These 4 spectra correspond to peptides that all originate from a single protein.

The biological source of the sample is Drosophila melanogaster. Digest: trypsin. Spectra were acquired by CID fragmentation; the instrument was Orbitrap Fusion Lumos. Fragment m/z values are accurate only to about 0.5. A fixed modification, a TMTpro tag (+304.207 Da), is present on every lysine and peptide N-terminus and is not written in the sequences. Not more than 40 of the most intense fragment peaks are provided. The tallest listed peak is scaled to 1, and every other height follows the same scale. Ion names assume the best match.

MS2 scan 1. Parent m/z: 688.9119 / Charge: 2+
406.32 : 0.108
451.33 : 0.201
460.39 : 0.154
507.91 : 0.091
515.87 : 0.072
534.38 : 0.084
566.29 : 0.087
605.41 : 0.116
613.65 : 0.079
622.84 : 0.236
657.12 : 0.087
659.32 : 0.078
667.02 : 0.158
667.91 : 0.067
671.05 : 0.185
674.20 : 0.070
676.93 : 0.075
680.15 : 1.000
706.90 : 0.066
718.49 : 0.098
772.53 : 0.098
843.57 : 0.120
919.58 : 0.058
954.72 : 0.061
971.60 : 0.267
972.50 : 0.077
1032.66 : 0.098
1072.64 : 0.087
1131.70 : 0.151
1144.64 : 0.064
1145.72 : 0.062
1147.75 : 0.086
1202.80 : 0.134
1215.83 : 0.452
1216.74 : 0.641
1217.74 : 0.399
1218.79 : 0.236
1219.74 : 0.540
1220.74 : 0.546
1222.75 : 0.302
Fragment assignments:
y6 659.32
y7 +L 772.53
y8 +A 843.57
y9 +Q 971.60
b1 +T 406.32
b2 +Q 534.38
b3 +A 605.41
b4 +L 718.49
b6 +NS 919.58
b7 +L 1032.66
b8 +V 1131.70
b9 +A 1202.80
y9-17 954.72
precursor-18(2+) 680.15
y9 13C 972.50
Potential peptides:
  TQALNSLVAR, 99%

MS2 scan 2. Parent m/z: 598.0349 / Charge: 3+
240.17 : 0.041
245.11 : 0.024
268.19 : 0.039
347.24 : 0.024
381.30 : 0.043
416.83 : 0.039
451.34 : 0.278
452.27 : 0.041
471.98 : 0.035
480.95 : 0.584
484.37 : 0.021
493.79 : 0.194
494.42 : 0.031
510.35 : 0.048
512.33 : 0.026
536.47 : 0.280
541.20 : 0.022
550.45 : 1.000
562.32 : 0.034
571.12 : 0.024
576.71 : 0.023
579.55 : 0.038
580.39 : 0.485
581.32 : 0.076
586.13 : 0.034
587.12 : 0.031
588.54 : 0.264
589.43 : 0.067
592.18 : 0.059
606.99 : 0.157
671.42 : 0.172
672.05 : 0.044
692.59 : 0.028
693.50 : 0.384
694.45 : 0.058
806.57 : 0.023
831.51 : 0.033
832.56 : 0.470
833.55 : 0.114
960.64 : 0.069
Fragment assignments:
y1 +K 451.34
y2 +E 580.39
y3 +L 693.50
y3(2+) 347.24
y4 +I 806.57
y6 +PG 960.64
y6(2+) 480.95
b3 +IVA 588.54
b5 +PM(ox) 832.56
b5(2+) 416.83
b7(2+) +PG 493.79
b8(2+) +I 550.45
b9(2+) +L 606.99
b10(2+) +E 671.42
y2-18 562.32
y1 13C 452.27
y2 13C 581.32
b3 13C 589.43
y3 13C 694.45
b5 13C 833.55
Potential peptides:
  IVAPM(ox)PGILEK, 99%

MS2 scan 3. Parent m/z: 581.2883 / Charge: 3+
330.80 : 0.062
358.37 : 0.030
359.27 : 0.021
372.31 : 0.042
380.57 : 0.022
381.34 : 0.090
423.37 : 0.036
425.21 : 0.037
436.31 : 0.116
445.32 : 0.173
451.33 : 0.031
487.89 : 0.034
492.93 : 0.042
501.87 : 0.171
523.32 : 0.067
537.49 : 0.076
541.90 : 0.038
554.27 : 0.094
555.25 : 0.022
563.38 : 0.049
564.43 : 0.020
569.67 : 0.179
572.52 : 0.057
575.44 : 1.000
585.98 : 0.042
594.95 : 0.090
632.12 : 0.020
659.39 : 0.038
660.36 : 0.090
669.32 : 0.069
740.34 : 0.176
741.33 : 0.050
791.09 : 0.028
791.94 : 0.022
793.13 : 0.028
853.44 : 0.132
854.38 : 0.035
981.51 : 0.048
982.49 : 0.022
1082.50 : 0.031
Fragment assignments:
y3 +SYR 425.21
y4 +E 554.27
y5 +D 669.32
y6 +A 740.34
y7 +L 853.44
y8 +Q 981.51
y9 +T 1082.50
y9(2+) 541.90
b2 +SM 523.32
b3 +H 660.36
b3(2+) 330.80
b4(2+) +T 381.34
b5(2+) +Q 445.32
b6(2+) +L 501.87
b7(2+) +A 537.49
b8(2+) +D 594.95
b9(2+) +E 659.39
b5-18(2+) 436.31
precursor-18(3+) 575.44
y4 13C 555.25
y6 13C 741.33
y7 13C 854.38
y8 13C 982.49
Potential peptides:
  SMHTQLADESYR, 99%

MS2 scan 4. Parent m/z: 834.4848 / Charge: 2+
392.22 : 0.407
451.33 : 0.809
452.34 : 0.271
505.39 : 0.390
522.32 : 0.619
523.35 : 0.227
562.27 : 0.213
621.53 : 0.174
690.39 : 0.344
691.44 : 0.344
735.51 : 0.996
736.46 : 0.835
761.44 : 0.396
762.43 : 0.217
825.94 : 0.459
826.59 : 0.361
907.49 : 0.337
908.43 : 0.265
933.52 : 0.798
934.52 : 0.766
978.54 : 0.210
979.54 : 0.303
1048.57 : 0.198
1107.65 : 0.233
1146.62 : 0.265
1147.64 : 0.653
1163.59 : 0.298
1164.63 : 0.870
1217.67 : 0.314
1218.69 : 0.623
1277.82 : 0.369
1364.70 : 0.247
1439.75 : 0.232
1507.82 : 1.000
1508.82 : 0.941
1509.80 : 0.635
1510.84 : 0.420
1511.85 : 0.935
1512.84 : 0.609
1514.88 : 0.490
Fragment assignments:
y1 +K 451.33
y2 +A 522.32
y3 +V 621.53
y4 +N 735.51
y6 +GD 907.49
y7 +A 978.54
y10 +GGA 1163.59
b1 +S 392.22
b2 +I 505.39
b3 +G 562.27
b5 +GA 690.39
b6 +A 761.44
b8 +GD 933.52
b10 +NV 1146.62
b11 +A 1217.67
precursor-18(2+) 825.94
y1 13C 452.34
y2 13C 523.35
b6 13C 762.43
Potential peptides:
  SIGGAAGDNVAK, 99%

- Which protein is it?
  GM14617p (Mccc1, Q9V9T5).

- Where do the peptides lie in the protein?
  SMHTQLADESYR (64-75), TQALNSLVAR (424-433), IVAPMPGILEK (626-636), SIGGAAGDNVAK (673-684).

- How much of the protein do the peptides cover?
  Of the 698 residues in the protein, the peptides cover 45, or 6%.